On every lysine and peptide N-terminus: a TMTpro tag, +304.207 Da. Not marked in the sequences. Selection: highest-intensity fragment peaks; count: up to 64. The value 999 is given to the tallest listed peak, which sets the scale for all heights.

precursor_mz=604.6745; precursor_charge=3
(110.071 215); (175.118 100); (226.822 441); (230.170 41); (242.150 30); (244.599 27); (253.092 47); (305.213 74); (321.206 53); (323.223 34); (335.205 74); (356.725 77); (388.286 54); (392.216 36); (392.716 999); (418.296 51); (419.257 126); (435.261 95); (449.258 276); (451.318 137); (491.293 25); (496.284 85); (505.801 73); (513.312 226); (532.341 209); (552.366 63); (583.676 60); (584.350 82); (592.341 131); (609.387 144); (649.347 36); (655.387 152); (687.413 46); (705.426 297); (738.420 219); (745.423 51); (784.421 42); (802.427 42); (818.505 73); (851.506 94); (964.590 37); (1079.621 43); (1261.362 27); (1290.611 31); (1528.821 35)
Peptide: NLHDLLM(ox)AAPAGLR
ID confidence: near certain
Alternative assignments: nothing close
Modified residues: oxidation on M7
Monoisotopic mass: 1811.0048 Da
Error: -1.7 ppm
Intensity explained: 61%
Bonds covered: 10 of 13
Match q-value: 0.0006
Observed mass: 1811.002 Da
Stretches of unproven order: P10-L13
Explained peaks:
ion	m/z
imm(H)	110.071
y1	175.118
int(AGL)	242.150
int(HD)	253.092
tag ion	305.213
b3 2+	335.205
b4 2+	392.716
b1	419.257
b5 2+	449.258
y5-NH3	496.284
b6 2+	505.801
y5	513.312
b2	532.341
y6	584.350
y7	655.387
y8-CH4SO	738.420
b4	784.421
y8	802.427
y9-CH4SO	851.506
y10-CH4SO	964.590
y11-CH4SO	1079.621

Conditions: Cleavage enzyme: trypsin. The experiment used Orbitrap Fusion Lumos as its mass spectrometer.